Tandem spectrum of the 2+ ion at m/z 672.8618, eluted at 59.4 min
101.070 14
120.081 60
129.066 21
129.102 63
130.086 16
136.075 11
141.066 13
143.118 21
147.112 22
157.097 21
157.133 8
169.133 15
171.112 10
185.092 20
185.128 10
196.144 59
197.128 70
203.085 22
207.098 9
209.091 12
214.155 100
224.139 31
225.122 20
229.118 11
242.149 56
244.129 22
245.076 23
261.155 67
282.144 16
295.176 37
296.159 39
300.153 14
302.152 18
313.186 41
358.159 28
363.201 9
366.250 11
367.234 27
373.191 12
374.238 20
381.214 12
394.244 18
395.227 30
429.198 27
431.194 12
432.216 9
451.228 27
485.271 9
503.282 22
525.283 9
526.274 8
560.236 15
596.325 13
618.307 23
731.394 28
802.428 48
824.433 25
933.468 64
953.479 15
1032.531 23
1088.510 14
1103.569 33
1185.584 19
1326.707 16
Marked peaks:
a1 101.070
y1-H2O 129.102
y1-NH3 130.086
int. AV-CO 143.118
y1 147.112
int. LA-CO 157.133
int. AV 171.112
int. LA 185.128
int. MA 203.085
a2 214.155
b2-H2O 224.139
b2-NH3 225.122
int. LD 229.118
b2 242.149
y2-NH3 244.129
int. DE 245.076
y2 261.155
b3-H2O 295.176
b3-NH3 296.159
int. ALD 300.153
int. AVM 302.152
b3 313.186
int. LDE 358.159
int. AVMA 373.191
y3 374.238
b4-H2O 394.244
b4-NH3 395.227
int. ALDE 429.198
int. MALD 431.194
y4-H2O 485.271
y4 503.282
b5-H2O 525.283
b6-H2O 596.325
y5 618.307
y6 731.394
y7 802.428
b8-H2O 824.433
y8 933.468
b9-H2O 953.479
y9 1032.531
y10 1103.569
Proposed peptide: QLAVMALDEINK
Estimated confidence: 99%
Elemental formula: C58H101N15O19S; Monoisotopic mass: 1343.7119 Da; Precursor mass error: -2.1 ppm; Intensity explained: 69%; Cleavages seen: 10 of 11; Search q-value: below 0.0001; Protein match: Diaminopropionate ammonia-lyase (HMPREF9195_01607, A0AA87TG86); Precursor neutral mass: 1343.709 Da; Stretches of unproven order: Q1-L2

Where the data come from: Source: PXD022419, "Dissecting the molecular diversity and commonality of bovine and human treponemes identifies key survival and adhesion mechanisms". Sample details: material: cell pellet. Proteins were cut into peptides with trypsin. Source instrument: Q Exactive.